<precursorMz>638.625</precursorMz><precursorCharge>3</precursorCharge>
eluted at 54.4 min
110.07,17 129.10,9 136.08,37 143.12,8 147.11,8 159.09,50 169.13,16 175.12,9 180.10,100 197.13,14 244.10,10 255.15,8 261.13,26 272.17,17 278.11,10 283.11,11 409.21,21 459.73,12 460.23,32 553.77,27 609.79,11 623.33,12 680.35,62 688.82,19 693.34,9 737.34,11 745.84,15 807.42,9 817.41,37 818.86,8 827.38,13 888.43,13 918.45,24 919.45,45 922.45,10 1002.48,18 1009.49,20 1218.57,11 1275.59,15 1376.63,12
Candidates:
1. IM(+15.99)YNTGSENAHGGFFPR, 99%
Calculated mass: 1912.8526 Da
Explained intensity: 49%
Bonds covered: 11 of 16
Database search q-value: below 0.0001
Protein: Uncharacterized protein (A0A3Q7ENG6)
Residues: 296-312
Protein's organism: Solanum lycopersicum
Neutral mass: 1912.853 Da
Stretches of unproven order: I1-M2, S7-E8, N9-A10, G13-F15
Fragment assignments:
y1: 175.12
y2: 272.17
y5: 623.33
y6: 680.35
y7: 817.41
y7^2: 409.21
y9: 1002.48
y11: 1218.57
y11^2: 609.79
y12: 1275.59
y13: 1376.63
y13^2: 688.82
y14^2: 745.84
y15^2: 827.38
b2: 261.13
y2-NH3: 255.15
y14-NH3^2: 737.34
y15-NH3^2: 818.86
b2-CH4SO: 197.13
int. YN: 278.11
H immonium: 110.07
Y immonium: 136.08

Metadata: Material from Solanum lycopersicum was analysed. Stamens ground, lysed in SDT buffer, FASP tryptic digestion, nano-UPLC coupled to Q Exactive Plus orbitrap mass spectrometer. Recorded for this sample: strain: Micro-Tom; material: stamens from 10 mm floral buds. The sample was digested using trypsin.